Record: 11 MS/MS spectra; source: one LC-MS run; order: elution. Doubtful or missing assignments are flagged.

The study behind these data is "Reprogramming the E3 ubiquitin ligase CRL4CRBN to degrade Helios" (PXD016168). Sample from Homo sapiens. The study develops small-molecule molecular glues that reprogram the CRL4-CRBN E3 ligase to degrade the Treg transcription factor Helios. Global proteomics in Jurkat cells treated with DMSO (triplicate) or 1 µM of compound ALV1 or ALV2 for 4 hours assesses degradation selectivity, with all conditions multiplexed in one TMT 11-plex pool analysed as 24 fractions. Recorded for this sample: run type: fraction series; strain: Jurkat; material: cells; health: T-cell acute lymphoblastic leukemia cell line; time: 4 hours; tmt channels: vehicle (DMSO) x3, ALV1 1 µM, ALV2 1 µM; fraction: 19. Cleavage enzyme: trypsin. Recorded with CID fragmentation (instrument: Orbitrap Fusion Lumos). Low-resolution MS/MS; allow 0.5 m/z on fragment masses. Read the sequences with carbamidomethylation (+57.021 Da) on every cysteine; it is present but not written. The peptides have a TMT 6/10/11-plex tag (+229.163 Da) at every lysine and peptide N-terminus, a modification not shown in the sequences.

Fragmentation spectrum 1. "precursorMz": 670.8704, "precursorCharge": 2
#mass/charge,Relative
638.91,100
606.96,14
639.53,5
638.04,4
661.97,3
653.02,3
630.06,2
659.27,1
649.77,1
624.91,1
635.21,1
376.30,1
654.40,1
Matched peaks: 661.97 is parent-H2O++
Peptide matches:
1) M[+15.9949]IEM[+15.9949]QAK 60%
2) none of these 40%

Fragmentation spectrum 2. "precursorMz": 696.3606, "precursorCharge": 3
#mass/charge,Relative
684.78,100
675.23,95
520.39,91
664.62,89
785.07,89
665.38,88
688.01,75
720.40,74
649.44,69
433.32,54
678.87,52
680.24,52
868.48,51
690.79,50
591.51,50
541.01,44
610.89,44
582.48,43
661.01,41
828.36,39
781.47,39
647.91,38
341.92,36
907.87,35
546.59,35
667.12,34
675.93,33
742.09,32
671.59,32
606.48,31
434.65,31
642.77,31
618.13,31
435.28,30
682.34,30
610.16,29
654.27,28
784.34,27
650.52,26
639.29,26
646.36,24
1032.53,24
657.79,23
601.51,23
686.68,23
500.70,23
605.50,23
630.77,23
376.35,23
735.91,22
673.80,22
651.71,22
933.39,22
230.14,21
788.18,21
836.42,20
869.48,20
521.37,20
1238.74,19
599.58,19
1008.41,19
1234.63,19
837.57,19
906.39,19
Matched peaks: 376.35 is y1 +K, 433.32 is y2 +G, 520.39 is y3 +S, 649.44 is y4 +E, 720.40 is y5 +A, 906.39 is y7 +AD, 610.16 is y10++ +PDT, 836.42 is y14++, 682.34 is b4, 341.92 is b4++, 781.47 is b5 +V, 868.48 is b6 +S, 541.01 is b8++ +PD, 591.51 is b9++ +T, 684.78 is b11++ +AD, 784.34 is b13++ +AE, 828.36 is b14++ +S, 601.51 is y10-H2O++, 1234.63 is b10-H2O, 521.37 is y3 isotope, 650.52 is y4 isotope, 869.48 is b6 isotope
Peptide matches:
1) SVEHVSPDTADAESGK 99%

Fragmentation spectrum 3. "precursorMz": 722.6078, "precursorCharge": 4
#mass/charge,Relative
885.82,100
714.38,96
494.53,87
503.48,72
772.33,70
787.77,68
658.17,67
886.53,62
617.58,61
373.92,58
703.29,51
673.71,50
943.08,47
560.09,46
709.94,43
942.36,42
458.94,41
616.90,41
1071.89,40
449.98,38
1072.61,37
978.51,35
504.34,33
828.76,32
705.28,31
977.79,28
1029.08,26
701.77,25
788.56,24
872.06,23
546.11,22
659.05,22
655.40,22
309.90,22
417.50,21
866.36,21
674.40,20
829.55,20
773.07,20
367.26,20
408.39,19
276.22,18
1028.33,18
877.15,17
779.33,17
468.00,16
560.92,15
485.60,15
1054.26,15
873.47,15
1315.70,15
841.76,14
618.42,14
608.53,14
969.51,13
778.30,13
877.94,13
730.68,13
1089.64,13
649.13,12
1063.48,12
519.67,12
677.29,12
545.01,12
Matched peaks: 276.22 is y2 +TR, 655.40 is y5 +HLE, 873.47 is y7 +SM, 545.01 is y9++ +SQ, 658.17 is y11++ +PE, 772.33 is y13++ +NN, 885.82 is y15++ +NL, 942.36 is y16++ +I, 977.79 is y17++ +A, 1028.33 is y18++ +T, 1071.89 is y19++ +S, 367.26 is b1 +H, 309.90 is b3++ +HN, 373.92 is b4++ +Q, 417.50 is b5++ +S, 468.00 is b6++ +T, 503.48 is b7++ +A, 560.09 is b8++ +I, 616.90 is b9++ +N, 673.71 is b10++ +L, 730.68 is b11++ +N, 787.77 is b12++ +N, 828.76 is y14++ or b20+++
Peptide matches:
1) HHNQSTAINLNNPESQSMHLETR 99%

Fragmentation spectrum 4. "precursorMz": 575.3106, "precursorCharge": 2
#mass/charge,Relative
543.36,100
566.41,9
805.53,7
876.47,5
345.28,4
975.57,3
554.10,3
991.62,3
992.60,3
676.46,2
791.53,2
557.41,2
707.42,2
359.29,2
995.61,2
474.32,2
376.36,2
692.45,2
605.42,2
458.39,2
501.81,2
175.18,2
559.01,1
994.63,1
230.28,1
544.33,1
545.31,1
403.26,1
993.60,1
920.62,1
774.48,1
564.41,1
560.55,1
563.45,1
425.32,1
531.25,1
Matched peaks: 175.18 is y1 +R, 805.53 is y7, 345.28 is b1 +D, 676.46 is b4 +M[+15.9949]LA, 975.57 is b7 +ADL, 566.41 is parent-H2O++
Peptide matches:
1) DM[+15.9949]LAADLR 80%
2) DELM[+15.9949]AAVR 5%

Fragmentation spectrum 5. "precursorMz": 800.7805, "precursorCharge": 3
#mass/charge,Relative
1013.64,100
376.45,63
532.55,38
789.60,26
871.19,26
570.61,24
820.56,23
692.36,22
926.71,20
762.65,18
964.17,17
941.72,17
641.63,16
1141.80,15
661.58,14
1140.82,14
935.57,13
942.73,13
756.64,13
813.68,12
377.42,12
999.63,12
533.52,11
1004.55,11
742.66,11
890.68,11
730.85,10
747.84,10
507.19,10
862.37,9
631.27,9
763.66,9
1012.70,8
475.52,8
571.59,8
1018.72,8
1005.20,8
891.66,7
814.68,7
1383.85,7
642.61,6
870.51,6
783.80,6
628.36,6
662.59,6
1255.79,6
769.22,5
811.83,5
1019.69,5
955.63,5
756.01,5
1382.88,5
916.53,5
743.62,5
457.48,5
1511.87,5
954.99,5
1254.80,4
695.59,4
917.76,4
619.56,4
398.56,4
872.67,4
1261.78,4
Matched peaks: 376.45 is y1 +K, 475.52 is y2 +V, 532.55 is y3 +G, 661.58 is y4 +E, 762.65 is y5 +T, 890.68 is y6 +Q, 1018.72 is y7 +Q, 631.27 is y9++ +NQ, 730.85 is y11++ +AQ, 570.61 is b3 +NLI, 641.63 is b4 +A, 742.66 is b5 +T, 813.68 is b6 +A, 941.72 is b7 +Q, 1012.70 is b8 +A, 507.19 is b8++, 1140.82 is b9 +Q, 1254.80 is b10 +N, 1382.88 is b11 +Q, 692.36 is b11++, 756.01 is b12++ +Q, 872.67 is y6-H2O, 377.42 is y1 isotope, 533.52 is y3 isotope, 571.59 is b3 isotope, 642.61 is b4 isotope, 662.59 is y4 isotope, 743.62 is b5 isotope, 763.66 is y5 isotope, 814.68 is b6 isotope, 891.66 is y6 isotope, 1019.69 is y7 isotope
Peptide matches:
1) NLIATAQAQNQQQTEGVK 99%

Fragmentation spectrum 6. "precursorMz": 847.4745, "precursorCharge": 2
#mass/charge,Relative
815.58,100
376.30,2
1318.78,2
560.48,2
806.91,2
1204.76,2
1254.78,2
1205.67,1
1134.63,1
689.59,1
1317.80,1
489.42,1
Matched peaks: 376.30 is y1 +K, 489.42 is y2 +I, 560.48 is y3 +A, 689.59 is y4 +E, 1204.76 is y8, 1317.80 is y9 +I, 1134.63 is b7, 1205.67 is b8 +A, 1318.78 is b9 +I
Peptide matches:
1) M[+15.9949]ICQQVEAIK 90%

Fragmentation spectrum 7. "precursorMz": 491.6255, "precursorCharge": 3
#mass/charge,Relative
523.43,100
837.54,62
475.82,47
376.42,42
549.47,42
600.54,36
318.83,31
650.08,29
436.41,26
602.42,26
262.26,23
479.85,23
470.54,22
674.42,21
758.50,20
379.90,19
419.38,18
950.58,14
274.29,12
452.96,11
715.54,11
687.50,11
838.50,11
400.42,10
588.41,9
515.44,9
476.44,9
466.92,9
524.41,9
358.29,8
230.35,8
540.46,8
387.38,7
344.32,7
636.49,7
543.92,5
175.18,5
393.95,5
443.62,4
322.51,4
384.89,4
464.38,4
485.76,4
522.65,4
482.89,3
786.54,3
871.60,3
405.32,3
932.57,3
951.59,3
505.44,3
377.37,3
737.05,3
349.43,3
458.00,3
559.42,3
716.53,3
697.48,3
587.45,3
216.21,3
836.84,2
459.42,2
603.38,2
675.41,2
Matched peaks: 175.18 is y1 +R, 274.29 is y2 +V, 387.38 is y3 +I, 515.44 is y4 +Q, 602.42 is y5 +S, 715.54 is y6 +L, 358.29 is y6++, 786.54 is y7 +A, 393.95 is y7++, 588.41 is b4, 687.50 is b5 +V, 758.50 is b6 +A, 379.90 is b6++, 871.60 is b7 +L, 436.41 is b7++, 479.85 is b8++ +S, 543.92 is b9++ +Q, 600.54 is b10++ +I, 650.08 is b11++ +V, 697.48 is y6-H2O, 603.38 is y5 isotope, 716.53 is y6 isotope
Peptide matches:
1) SVGDVALSQIVR 90%

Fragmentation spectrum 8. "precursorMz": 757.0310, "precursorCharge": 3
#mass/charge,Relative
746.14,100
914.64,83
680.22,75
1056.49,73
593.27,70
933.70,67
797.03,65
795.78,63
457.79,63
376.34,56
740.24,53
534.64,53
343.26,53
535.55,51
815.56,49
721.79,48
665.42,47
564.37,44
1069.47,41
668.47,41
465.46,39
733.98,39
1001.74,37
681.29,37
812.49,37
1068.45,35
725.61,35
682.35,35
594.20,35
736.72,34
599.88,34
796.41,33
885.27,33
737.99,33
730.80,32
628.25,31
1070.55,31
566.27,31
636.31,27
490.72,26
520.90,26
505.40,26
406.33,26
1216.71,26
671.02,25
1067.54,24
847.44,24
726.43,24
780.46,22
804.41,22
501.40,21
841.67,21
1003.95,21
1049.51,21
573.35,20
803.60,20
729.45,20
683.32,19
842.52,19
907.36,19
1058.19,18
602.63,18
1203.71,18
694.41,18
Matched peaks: 406.33 is y3 +CAR, 566.27 is y4 +C, 680.22 is y5 +N, 907.36 is y7 +QV, 1067.54 is y8 +C, 671.02 is y11++ +SSV, 343.26 is b1 +I, 628.25 is b4 +PGM, 729.45 is b5 +T, 746.14 is b12++, 795.78 is b13++ +V, 1049.51 is y8-H2O, 681.29 is y5 isotope
Peptide matches:
1) IPGMTLSSSVCQVNCCAR 90%

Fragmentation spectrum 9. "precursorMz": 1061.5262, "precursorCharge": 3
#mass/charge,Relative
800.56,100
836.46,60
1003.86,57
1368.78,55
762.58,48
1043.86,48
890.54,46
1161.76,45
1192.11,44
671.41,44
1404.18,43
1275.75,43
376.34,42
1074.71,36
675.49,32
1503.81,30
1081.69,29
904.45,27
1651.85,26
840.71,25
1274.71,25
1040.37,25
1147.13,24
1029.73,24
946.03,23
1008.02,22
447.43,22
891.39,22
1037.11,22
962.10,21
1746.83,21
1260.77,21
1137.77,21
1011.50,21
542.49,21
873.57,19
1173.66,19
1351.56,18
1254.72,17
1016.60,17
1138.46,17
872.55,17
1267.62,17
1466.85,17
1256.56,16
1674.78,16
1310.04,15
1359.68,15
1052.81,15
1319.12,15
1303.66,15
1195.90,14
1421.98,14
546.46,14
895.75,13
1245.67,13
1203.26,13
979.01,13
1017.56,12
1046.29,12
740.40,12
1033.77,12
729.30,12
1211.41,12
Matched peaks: 376.34 is y1 +K, 447.43 is y2 +A, 546.46 is y3 +V, 675.49 is y4 +E, 762.58 is y5 +S, 890.54 is y6 +Q, 1003.86 is y7 +I, 1074.71 is y8 +A, 1161.76 is y9 +S, 1274.71 is y10 +L, 1421.98 is y11 +M[+15.9949], 840.71 is y14++ +GNS, 904.45 is y15++ +Q, 962.10 is y16++ +D, 1192.11 is y20++, 1256.56 is y21++ +E, 542.49 is b3 +QLA, 671.41 is b4 +E, 800.56 is b5 +E, 1260.77 is b9, 1503.81 is b11 +DQ, 1674.78 is b13 +GN, 1011.50 is b16++ +SM[+15.9949]L, 1147.13 is b19++ +SAI, 1211.41 is b20++ +Q, 1254.72 is b21++ +S, 1319.12 is b22++ +E, 1368.78 is b23++ +V, 1404.18 is b24++ +A, 873.57 is y6-NH3, 895.75 is y15-H2O++, 946.03 is b15-H2O++, 1046.29 is b17-H2O++, 1081.69 is b18-H2O++, 1245.67 is b21-H2O++, 1359.68 is b23-H2O++, 1016.60 is a7, 872.55 is y6-H2O or b14-H2O++, 891.39 is y6 isotope
Peptide matches:
1) QLAEEPM[+15.9949]DTDQGNSM[+15.9949]LSAIQSEVAK 99%

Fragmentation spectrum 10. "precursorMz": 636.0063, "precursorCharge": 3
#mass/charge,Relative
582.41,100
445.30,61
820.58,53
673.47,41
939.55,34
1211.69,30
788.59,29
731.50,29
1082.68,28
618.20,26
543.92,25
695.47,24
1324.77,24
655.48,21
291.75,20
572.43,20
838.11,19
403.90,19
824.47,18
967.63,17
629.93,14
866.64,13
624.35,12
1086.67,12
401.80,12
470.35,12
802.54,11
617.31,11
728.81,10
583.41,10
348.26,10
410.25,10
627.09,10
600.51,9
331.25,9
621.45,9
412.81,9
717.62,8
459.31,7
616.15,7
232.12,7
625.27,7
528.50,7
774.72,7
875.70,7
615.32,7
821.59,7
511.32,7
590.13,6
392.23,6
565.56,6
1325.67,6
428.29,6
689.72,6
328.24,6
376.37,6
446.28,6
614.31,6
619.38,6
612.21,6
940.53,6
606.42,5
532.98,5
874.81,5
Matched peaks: 232.12 is y2 +GR, 331.25 is y3 +V, 445.30 is y4 +N, 582.41 is y5 +H, 291.75 is y5++, 695.47 is y6 +L, 348.26 is y6++, 824.47 is y7 +E, 412.81 is y7++, 939.55 is y8 +D, 470.35 is y8++, 1086.67 is y9 +F, 543.92 is y9++, 617.31 is y10++ +F, 459.31 is b2 +QT, 572.43 is b3 +L, 673.47 is b4 +T, 820.58 is b5 +F, 967.63 is b6 +F, 1082.68 is b7 +D, 1211.69 is b8 +E, 606.42 is b8++, 1324.77 is b9 +L, 731.50 is b10++ +H, 788.59 is b11++ +N, 838.11 is b12++ +V, 866.64 is b13++ +G, 428.29 is y4-NH3, 403.90 is y7-H2O++, 655.48 is b4-H2O, 802.54 is b5-H2O, 532.98 is b7-H2O++, 446.28 is y4 isotope, 583.41 is y5 isotope, 821.59 is b5 isotope, 940.53 is y8 isotope, 1325.67 is b9 isotope
Peptide matches:
1) QTLTFFDELHNVGR 99%

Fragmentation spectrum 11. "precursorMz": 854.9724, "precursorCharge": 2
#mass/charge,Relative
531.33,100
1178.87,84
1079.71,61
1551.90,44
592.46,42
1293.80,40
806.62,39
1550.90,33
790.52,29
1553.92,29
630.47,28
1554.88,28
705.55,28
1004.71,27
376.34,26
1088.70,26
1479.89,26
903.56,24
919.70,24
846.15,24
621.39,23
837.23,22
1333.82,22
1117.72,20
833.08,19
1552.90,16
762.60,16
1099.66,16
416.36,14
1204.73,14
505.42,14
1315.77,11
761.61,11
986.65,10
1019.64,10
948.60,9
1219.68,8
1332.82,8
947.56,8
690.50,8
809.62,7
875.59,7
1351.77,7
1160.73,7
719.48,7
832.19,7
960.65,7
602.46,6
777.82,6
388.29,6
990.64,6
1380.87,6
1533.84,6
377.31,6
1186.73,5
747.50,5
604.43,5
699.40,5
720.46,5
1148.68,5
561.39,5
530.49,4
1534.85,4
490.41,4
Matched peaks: 376.34 is y1 +K, 505.42 is y2 +E, 592.46 is y3 +S, 705.55 is y4 +L, 806.62 is y5 +T, 919.70 is y6 +L, 1079.71 is y7 +C, 1178.87 is y8 +V, 1293.80 is y9 +D, 416.36 is b1 +W, 531.33 is b2 +D, 630.47 is b3 +V, 790.52 is b4 +C, 903.56 is b5 +L, 1004.71 is b6 +T, 1117.72 is b7 +L, 1204.73 is b8 +S, 1333.82 is b9 +E, 1160.73 is y8-H2O, 986.65 is b6-H2O, 1099.66 is b7-H2O, 1186.73 is b8-H2O, 1315.77 is b9-H2O, 388.29 is a1, 602.46 is a3, 875.59 is a5, 846.15 is parent-H2O++, 377.31 is y1 isotope
Peptide matches:
1) WDVCLTLSEK 99%